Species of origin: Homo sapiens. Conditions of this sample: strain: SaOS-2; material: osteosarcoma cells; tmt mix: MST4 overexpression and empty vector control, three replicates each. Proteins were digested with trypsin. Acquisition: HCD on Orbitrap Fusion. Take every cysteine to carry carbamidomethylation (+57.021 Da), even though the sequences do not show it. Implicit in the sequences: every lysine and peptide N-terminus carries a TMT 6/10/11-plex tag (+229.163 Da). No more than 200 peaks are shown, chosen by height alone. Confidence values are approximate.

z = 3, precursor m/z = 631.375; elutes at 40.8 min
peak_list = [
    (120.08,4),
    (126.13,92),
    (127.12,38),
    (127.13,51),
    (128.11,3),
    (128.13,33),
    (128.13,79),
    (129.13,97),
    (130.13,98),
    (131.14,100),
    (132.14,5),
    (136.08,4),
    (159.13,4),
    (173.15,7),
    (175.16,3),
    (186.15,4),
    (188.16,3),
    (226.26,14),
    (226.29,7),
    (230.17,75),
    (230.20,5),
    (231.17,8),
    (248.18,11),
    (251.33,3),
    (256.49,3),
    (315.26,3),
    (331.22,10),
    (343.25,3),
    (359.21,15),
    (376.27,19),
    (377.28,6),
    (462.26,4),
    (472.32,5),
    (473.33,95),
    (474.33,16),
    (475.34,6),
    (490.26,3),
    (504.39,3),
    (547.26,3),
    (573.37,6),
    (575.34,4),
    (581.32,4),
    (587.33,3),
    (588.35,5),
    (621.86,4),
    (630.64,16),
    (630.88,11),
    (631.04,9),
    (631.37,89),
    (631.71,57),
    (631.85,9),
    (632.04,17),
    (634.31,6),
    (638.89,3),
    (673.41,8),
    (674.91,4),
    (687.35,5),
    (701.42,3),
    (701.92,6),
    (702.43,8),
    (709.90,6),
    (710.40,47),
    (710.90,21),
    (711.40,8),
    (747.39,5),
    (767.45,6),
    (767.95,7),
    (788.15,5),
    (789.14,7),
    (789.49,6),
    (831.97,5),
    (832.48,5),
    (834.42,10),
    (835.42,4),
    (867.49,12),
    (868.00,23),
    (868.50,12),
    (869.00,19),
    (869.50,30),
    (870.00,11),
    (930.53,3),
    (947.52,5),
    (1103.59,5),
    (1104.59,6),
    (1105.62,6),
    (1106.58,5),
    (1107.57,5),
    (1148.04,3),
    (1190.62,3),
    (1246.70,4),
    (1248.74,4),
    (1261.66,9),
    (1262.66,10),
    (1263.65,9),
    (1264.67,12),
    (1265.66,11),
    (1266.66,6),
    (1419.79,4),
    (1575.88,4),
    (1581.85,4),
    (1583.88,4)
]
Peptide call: EMGSLSIKDPK
Reliability: very strong, 99%
Alternative assignments: none
Modified residues: only the fixed ones
Intensity explained: 63%
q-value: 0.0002
Protein's organism: Homo sapiens
Residues the ladder does not order: G3-S4
Peak identities: 126.13 reporter; 127.12 reporter; 127.13 reporter; 128.13 reporter; 128.13 reporter; 129.13 reporter; 130.13 reporter; 131.14 reporter; 132.14 reporter iso1; 230.17 tag ion; 231.17 tag ion iso1; 331.22 a1; 359.21 b1; 376.27 y1; 377.28 y1 iso1; 462.26 a2; 473.33 y2; 474.33 y2 iso1; 490.26 b2; 573.37 y6^2; 588.35 y3; 634.31 b4; 673.41 int. SIKD; 701.92 y9^2; 702.43 y9^2 iso1; 710.40 b9^2; 710.90 b9^2 iso1; 711.40 b9^2 iso2; 747.39 b5; 767.45 y10^2; 834.42 b6; 835.42 b6 iso1; 947.52 b7; 1419.79 b9